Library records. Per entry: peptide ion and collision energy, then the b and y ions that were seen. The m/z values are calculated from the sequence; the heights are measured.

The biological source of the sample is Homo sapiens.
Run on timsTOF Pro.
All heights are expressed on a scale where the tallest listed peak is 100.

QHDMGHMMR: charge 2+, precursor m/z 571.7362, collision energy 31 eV
437.1999  73.8 <y3>
569.2137  58.5 <b5>
574.2589  49.4 <y4>
631.2803  36.0 <y5>
762.3208  69.5 <y6>
877.3477  100.0 <y7>
1014.4066  35.4 <y8>

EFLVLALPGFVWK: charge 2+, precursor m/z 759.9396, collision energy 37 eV
333.1921  100.0 <y2>
733.4032  97.6 <y6>
846.4872  100.0 <y7>
917.5244  63.4 <y8>
1030.6084  87.8 <y9>

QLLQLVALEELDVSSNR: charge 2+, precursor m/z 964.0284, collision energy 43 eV
355.2340  41.6 <b3>
483.2926  27.4 <b4>
596.3766  100.0 <b5>
766.4822  42.7 <b7>
1161.5746  22.0 <y10>
1331.6802  41.6 <y12>
1444.7642  45.5 <y13>

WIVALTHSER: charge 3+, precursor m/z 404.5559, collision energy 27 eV
304.1616  50.0 <y2>
315.1537  45.0 <y5 2+>
391.1936  50.5 <y3>
513.2905  57.4 <y9 2+>
528.2525  38.6 <y4>
583.3602  13.4 <b5>
629.3002  100.0 <y5>
742.3842  46.5 <y6>
813.4213  36.6 <y7>
912.4897  11.4 <y8>

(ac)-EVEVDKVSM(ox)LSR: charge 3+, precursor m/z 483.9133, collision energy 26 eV
421.2187  49.1 <b7 2+>
476.2500  58.0 <y8 2+>
522.2704  43.2 <y4>
525.7842  100.0 <y9 2+>
594.7945  69.2 <b10 2+>
638.3105  41.4 <b11 2+>
951.4928  50.3 <y8>

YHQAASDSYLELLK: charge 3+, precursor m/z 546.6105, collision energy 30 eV
301.1295  56.9 <b2>
429.1881  60.1 <b3>
500.2252  52.3 <b4>
502.3235  80.4 <y4>
571.2623  37.3 <b5>
615.4076  100.0 <y5>
658.2944  43.8 <b6>
773.3213  51.6 <b7>
778.4709  42.5 <y6>
860.3533  71.2 <b8>
865.5029  61.4 <y7>
980.5299  24.2 <y8>
1023.4166  38.6 <b9>
1067.5619  54.2 <y9>
1136.5007  13.1 <b10>

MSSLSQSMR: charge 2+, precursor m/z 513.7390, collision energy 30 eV
393.1915  34.0 <y3>
521.2501  40.0 <y4>
608.2820  41.3 <y5>
721.3661  54.0 <y6>
808.3982  94.0 <y7>
895.4302  100.0 <y8>